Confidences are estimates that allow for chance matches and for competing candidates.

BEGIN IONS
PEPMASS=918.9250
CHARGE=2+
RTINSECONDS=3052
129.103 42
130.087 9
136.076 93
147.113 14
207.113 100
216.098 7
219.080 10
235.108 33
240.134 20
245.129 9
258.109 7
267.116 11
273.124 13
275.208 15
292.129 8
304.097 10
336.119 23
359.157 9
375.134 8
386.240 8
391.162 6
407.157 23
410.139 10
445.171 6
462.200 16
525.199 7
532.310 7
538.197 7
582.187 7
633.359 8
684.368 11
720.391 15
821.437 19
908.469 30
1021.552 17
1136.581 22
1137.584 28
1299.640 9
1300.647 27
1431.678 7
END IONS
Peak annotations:
y1 147.11
y2 275.21
y4 532.31
y5 633.36
y6 720.39
y7 821.44
y8 908.47
y9 1021.55
y10 1136.58
y11 1299.64
b2 235.11
b3 292.13
b4 407.16
b5 538.20
y1-H2O 129.10
y1-NH3 130.09
y3-H2O 386.24
a2 207.11
internal-QE 258.11
internal-GDM 304.10
internal-YGD 336.12
internal-TQE 359.16
internal-DMY 410.14
Y immonium 136.08
y10+i 1137.58
First choice: AYGDMYDLSTSTQEKK - 0.99
Molecular formula: C78H121N19O30S
Calculated monoisotopic mass: 1835.8247 Da
Precursor mass error: +5.8 ppm
Explained intensity: 77%
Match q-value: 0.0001
Protein's organism: Mus musculus

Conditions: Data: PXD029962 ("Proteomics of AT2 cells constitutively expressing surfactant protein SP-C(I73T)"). The biological material was derived from Mus musculus. Digestion of the proteins employed trypsin. Note that the data were acquired on Q Exactive HF with HCD fragmentation.